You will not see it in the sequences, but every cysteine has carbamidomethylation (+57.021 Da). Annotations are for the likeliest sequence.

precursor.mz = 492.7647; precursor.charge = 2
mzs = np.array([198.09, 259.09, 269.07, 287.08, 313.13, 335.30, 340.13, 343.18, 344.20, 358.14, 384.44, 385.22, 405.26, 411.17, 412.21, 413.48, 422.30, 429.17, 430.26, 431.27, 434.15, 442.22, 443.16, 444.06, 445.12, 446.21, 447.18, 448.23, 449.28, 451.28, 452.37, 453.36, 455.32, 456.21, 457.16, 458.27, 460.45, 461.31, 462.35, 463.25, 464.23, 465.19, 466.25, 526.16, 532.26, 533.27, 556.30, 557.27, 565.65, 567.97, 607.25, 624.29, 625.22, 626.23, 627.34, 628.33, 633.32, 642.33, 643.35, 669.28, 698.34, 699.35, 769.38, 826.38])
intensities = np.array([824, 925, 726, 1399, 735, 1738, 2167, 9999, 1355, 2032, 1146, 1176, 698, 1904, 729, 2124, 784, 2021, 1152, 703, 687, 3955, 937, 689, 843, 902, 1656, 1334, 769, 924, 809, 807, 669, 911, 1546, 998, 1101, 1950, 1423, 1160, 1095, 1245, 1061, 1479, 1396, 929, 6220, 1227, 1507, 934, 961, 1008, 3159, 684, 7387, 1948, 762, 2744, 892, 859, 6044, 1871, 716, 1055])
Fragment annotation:
* 198.09 = b3-H2O
* 259.09 = a4
* 269.07 = b4-H2O
* 287.08 = b4
* 340.13 = b5-H2O
* 343.18 = y3
* 358.14 = b5
* 385.22 = y8++
* 411.17 = b6-H2O
* 412.21 = b6-H2O 13C
* 429.17 = b6
* 442.22 = y4
* 443.16 = y4 13C
* 526.16 = b7-NH3
* 556.30 = y5
* 557.27 = y5 13C
* 624.29 = b8-H2O
* 625.22 = b8-NH3
* 626.23 = b8-NH3 13C
* 627.34 = y6
* 628.33 = y6 13C
* 642.33 = b8
* 643.35 = b8 13C
* 698.34 = y7
* 699.35 = y7 13C
* 769.38 = y8
* 826.38 = y9
Interpretation: ASGAAANVPAR, high
Modifications: none
Formula: C40H69N15O14
Monoisotopic mass: 983.5148 Da
Precursor mass error: +0.0 ppm
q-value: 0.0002
Organism: Trypanosoma cruzi
Observed mass: 983.515 Da

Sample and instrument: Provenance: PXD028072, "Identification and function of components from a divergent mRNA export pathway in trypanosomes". Species: Trypanosoma cruzi Dm28c. Recorded for this sample: strain: Dm28c; genotype: wild type. The protease used was trypsin. Instrument = LTQ Orbitrap XL ETD. Low-resolution MS/MS; allow 0.5 m/z on fragment masses.